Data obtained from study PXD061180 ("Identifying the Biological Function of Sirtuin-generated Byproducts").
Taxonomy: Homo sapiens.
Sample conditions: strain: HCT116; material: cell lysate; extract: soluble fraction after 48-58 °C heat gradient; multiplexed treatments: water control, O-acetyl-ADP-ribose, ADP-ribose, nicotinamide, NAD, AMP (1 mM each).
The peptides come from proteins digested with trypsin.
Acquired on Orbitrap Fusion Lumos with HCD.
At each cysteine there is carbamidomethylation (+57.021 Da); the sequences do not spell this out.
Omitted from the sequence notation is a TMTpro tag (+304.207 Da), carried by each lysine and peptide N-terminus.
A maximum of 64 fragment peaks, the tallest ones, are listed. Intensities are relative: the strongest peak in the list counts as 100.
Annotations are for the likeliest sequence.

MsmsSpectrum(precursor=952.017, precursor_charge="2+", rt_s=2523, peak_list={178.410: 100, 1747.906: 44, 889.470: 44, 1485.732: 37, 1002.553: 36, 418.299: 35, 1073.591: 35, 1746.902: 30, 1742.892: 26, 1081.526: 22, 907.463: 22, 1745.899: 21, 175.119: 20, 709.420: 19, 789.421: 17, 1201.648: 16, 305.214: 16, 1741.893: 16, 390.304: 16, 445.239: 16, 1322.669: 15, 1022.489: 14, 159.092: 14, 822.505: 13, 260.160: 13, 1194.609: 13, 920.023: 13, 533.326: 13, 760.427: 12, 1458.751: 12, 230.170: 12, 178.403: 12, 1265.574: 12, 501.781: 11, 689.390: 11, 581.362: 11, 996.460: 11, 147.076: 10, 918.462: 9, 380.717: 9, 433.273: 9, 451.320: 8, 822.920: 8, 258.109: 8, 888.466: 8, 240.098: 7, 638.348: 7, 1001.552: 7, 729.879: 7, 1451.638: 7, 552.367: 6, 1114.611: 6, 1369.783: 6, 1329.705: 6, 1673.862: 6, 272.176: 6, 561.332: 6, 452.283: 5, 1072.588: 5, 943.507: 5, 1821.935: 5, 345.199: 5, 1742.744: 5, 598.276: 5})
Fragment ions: 1485.732: y12 | 418.299: b1 | 1081.526: y9 | 175.119: y1 | 709.420: b3 | 789.421: y7 | 305.214: whole tag | 390.304: a1 | 1322.669: y11 | 822.505: b4 | 1194.609: y10 | 581.362: b2 | 918.462: y8 | 1114.611: b6 | 943.507: prec-17^2+
Top candidate: IYQIYEGTSQIQR
Confidence in the match: 0.99
Modifications: only the fixed ones
Calculated mass: 1902.0172 Da
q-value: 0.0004
Precursor neutral mass: 1902.019 Da